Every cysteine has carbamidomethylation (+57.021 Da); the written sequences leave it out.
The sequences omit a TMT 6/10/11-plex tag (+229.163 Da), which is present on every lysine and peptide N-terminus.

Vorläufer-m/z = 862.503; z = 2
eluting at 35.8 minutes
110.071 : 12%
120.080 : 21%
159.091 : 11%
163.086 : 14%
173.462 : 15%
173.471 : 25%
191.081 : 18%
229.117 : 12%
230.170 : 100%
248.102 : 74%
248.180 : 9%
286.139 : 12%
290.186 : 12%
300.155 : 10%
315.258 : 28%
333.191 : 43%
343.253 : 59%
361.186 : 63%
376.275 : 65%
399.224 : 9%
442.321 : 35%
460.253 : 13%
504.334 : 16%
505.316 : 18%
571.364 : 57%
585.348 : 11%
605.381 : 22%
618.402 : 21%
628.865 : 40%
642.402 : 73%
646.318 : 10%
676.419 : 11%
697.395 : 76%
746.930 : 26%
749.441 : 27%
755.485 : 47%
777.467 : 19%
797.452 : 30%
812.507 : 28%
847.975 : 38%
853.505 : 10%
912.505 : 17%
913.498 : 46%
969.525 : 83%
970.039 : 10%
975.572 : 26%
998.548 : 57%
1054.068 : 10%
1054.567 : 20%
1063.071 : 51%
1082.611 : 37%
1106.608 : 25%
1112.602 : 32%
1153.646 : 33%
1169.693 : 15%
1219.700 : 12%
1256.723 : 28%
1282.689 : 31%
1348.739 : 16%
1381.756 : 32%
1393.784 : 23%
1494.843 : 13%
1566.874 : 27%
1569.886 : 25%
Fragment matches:
376.275,y1
505.316,y2
618.402,y3
749.441,y4
912.505,y5
969.525,y6
1082.611,y7
1153.646,y8
1282.689,y9
1381.756,y10
343.253,b1
442.321,b2
571.364,b3
642.402,b4
755.485,b5
812.507,b6
975.572,b7
1106.608,b8
1219.700,b9
1348.739,b10
315.258,a1
853.505,parent-H2O(2+)
229.117,int. VE
300.155,int. VEA
230.170,cleaved tag
Interpretation: LVEAIGYMLEK, 99%
Theoretical neutral mass: 1722.9996 Da; Matched intensity: 47%; Bond coverage: 10 of 10; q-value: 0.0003; Organism: Chaetomium thermophilum; Neutral mass: 1722.991 Da; Order not fixed by the main ion series: none

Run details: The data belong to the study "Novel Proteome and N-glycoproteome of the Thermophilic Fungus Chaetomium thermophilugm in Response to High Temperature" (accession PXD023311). Taxonomy: Thermochaetoides thermophila. The digestion used trypsin. The instrument in this experiment was Q Exactive Plus; ions were fragmented by HCD.